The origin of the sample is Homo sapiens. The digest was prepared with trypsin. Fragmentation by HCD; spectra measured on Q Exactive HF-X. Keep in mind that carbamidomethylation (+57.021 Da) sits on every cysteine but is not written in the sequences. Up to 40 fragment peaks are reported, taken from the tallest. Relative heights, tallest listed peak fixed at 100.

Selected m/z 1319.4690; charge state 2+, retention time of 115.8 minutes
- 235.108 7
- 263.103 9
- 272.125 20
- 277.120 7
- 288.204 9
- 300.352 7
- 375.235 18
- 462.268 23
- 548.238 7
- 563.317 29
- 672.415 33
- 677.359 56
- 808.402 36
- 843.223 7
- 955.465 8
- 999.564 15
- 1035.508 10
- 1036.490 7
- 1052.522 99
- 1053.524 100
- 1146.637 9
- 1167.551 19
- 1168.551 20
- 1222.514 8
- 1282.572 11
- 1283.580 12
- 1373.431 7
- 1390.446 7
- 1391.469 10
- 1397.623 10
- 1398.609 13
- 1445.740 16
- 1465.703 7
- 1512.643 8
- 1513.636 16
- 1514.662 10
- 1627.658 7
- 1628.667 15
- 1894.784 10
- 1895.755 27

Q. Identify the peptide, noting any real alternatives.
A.
1. GVDFES[+79.9663]S[+79.9663]EDDDDDPFMNTSSLR - 0.99

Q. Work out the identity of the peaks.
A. y_2 at 288.204 | y_3 at 375.235 | y_4 at 462.268 | y_5 at 563.317 | y_6 at 677.359 | y_7 at 808.402 | y_8 at 955.465 | y_9 at 1052.522 | y_10 at 1167.551 | y_11 at 1282.572 | y_13 at 1512.643 | y_14 at 1627.658 | b_3 at 272.125 | b_5 at 548.238 | internal-DF-CO at 235.108 | internal-DF at 263.103 | internal-FE at 277.120 | y_9 M+1 at 1053.524 | y_10 M+1 at 1168.551 | y_11 M+1 at 1283.580

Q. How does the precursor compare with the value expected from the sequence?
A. The calculated value is m/z 1319.4642, and the resulting error is +3.6 ppm.

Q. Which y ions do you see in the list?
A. y2, y3, y4, y5, y6, y7, y8, y9, y10, y11, y13 and y14.

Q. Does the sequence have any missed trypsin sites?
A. None present.